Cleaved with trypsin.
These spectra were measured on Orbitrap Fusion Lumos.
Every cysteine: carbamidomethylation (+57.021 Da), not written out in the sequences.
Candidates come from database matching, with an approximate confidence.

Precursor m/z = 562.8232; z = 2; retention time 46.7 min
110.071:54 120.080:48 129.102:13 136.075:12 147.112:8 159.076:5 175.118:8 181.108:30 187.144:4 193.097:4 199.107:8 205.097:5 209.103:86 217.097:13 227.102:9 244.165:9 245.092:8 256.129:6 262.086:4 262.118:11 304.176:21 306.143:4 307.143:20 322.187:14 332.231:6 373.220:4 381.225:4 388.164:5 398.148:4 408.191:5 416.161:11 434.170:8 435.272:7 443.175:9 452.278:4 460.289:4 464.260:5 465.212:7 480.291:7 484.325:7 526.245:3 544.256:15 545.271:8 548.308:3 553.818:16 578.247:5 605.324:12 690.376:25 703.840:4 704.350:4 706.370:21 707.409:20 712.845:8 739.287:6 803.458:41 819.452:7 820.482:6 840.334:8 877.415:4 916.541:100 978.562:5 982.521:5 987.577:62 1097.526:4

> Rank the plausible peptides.
HALLETALTR
Chance of being right: 0.99

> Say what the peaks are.
immonium H: 110.071
y1: 175.118
a2: 181.108
b2: 209.103
b3-H2O: 304.176
b3: 322.187
b4: 435.272
y4: 460.289
p-H2O^2: 553.818
y6: 690.376
y7: 803.458
y8: 916.541
y9: 987.577
Probably co-isolated: FNPETDYLTGTDGKK (3+, m/z 562.60): y1 147.112, b2 262.118, y3 332.231, y6 605.324, y7 706.370, y8 819.452, y9 982.521